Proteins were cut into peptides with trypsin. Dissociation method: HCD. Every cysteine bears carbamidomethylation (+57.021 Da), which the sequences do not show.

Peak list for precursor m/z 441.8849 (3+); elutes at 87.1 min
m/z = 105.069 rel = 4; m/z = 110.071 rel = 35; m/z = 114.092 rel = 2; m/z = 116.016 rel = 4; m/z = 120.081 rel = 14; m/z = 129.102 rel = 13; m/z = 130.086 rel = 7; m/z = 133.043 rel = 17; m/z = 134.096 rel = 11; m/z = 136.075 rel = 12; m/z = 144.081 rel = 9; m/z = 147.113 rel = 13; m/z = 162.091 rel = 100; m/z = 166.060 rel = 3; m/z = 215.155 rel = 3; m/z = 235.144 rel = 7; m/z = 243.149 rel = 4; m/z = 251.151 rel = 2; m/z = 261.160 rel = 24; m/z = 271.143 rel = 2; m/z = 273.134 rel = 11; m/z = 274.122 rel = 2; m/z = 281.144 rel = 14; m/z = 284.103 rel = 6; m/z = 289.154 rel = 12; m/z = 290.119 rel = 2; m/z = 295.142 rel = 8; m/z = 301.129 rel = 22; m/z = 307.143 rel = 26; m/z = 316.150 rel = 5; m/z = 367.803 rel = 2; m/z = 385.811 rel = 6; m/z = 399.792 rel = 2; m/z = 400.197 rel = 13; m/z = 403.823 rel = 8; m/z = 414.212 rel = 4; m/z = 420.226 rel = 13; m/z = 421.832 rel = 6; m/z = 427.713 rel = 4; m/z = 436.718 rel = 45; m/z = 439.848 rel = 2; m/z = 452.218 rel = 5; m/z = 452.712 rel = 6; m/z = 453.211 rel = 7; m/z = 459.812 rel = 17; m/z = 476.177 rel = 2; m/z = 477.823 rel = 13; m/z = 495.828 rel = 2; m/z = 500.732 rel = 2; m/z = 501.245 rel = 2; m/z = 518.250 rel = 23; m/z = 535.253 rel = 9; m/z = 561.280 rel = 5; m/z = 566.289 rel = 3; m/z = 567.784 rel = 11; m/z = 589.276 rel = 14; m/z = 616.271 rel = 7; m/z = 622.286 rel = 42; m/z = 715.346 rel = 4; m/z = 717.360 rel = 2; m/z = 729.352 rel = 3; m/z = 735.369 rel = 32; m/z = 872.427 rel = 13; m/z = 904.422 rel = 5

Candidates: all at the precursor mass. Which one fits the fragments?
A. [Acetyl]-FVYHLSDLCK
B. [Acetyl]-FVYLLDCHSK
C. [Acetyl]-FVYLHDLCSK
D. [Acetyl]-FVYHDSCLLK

[Acetyl]-FVYHLSDLCK, labeled A. Matched b and y ions: 16 for A, 8 for B, 9 for C and 10 for D.

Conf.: 99%
Fragment annotation:
162.091 → a1
436.718 → y7++
622.286 → y5
110.071 → Imm-H
735.369 → y6
307.143 → y2
261.160 → a2
518.250 → y8++
301.129 → internal-YH
133.043 → Imm-C(cam)
120.081 → Imm-F
589.276 → b4
872.427 → y7
420.226 → y3
400.197 → internal-VYH
129.102 → y1-H2O
147.113 → y1
289.154 → b2
136.075 → Imm-Y
273.134 → internal-YH-CO
567.784 → y9++
535.253 → y4
295.142 → b4++
130.086 → y1-NH3
453.211 → internal-HLSD
452.712 → b7++
561.280 → a4
904.422 → b7
316.150 → internal-LSD
452.218 → b3
427.713 → y7-H2O++
414.212 → internal-YHL
290.119 → y2-NH3
271.143 → b2-H2O
274.122 → internal-LC
717.360 → y6-H2O
476.177 → internal-SDLC
251.151 → internal-HL
501.245 → internal-YHLS